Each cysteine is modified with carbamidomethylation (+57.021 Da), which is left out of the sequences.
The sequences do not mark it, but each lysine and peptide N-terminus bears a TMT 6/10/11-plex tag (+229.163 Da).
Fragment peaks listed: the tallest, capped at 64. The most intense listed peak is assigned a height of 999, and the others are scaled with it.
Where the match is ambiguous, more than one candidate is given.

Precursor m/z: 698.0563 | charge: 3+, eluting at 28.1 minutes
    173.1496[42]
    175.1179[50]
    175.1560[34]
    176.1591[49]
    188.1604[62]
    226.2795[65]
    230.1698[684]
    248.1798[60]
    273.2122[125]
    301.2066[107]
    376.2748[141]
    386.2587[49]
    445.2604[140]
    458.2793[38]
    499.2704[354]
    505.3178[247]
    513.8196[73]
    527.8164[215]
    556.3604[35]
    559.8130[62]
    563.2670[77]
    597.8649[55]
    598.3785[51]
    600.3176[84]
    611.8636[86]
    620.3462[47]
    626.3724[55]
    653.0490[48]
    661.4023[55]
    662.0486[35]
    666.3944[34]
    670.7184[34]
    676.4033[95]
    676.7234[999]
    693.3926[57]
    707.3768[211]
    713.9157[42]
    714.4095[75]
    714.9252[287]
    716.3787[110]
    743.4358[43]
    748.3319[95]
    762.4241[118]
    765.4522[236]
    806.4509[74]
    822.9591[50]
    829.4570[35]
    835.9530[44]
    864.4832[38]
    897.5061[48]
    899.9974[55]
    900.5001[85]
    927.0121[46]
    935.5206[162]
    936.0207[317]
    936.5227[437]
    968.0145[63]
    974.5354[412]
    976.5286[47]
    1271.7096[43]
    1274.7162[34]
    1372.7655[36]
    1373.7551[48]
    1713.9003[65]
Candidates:
1) AM(+15.99)DTPKPAVSDEK 0.99
Mods: oxidation on M2; Formula: C82[13C]12H157N18[15N]3O29S; Precursor error: -0.9 ppm; Explained intensity: 55%; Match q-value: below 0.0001; From protein: Proliferation marker protein Ki-67 (MKI67, P46013); Position in protein: 2386-2398
Fragment annotation: 230.17 -> cleaved tag; 273.21 -> a1; 301.21 -> b1; 376.27 -> y1; 499.27 -> b3-CH4SO; 505.32 -> y2; 556.36 -> internal-TPK; 559.81 -> b6++; 563.27 -> b3; 600.32 -> b4-CH4SO; 620.35 -> y3; 666.39 -> y8++; 676.72 -> prec-CH4SO+++; 693.39 -> b9++; 707.38 -> y4; 714.93 -> y9++; 765.45 -> y10++; 806.45 -> y5; 822.96 -> y11++; 974.54 -> y7

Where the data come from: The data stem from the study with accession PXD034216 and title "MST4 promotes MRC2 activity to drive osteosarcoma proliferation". The sample is from Homo sapiens. Sample details: strain: SaOS-2; material: osteosarcoma cells; tmt mix: MST4 overexpression and empty vector control, three replicates each. Cleavage enzyme: trypsin. The instrument in this experiment was Orbitrap Fusion; ions were fragmented by HCD.